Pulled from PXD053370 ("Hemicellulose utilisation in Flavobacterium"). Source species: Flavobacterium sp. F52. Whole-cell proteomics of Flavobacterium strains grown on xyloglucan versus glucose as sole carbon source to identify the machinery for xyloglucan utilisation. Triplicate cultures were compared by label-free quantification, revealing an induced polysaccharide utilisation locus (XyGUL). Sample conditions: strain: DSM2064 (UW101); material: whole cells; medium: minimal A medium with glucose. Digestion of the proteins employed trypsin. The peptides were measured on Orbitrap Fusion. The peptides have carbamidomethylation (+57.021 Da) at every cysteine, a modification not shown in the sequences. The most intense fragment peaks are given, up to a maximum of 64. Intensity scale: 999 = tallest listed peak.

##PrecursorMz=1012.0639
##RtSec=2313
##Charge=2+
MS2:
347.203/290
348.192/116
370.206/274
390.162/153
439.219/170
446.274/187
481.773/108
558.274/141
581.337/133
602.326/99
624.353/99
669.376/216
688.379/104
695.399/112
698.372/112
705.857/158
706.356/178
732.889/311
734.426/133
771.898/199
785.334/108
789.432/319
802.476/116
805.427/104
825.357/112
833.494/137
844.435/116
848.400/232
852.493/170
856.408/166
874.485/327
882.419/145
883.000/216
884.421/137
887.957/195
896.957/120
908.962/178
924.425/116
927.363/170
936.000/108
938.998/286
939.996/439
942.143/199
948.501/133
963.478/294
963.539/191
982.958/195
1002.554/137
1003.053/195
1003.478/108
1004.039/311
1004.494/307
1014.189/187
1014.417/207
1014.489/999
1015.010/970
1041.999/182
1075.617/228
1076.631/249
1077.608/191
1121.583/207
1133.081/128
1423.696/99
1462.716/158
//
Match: LHRDVIVELPYEIVAEK [secure]
Mods: none
Formula: C93H151N23O27
Error: -0.9 ppm
Explained intensity: 17%
Bonds covered: 9 of 16
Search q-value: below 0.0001
Protein match: Large ribosomal subunit protein bL9 (rplI, A0A444VSQ4)
Protein positions: 130-146
Precursor neutral mass: 2022.113 Da
Stretches of unproven order: L1-I6, P10-Y11, V14-A15
Ions assigned:
b8²⁺: 481.773
y6: 688.379
b12²⁺: 732.889
b6: 734.426
b13²⁺: 789.432
b7: 833.494
b15²⁺: 874.485
b16²⁺: 938.998
y8: 948.501
p-H2O²⁺: 1003.053
b9: 1075.617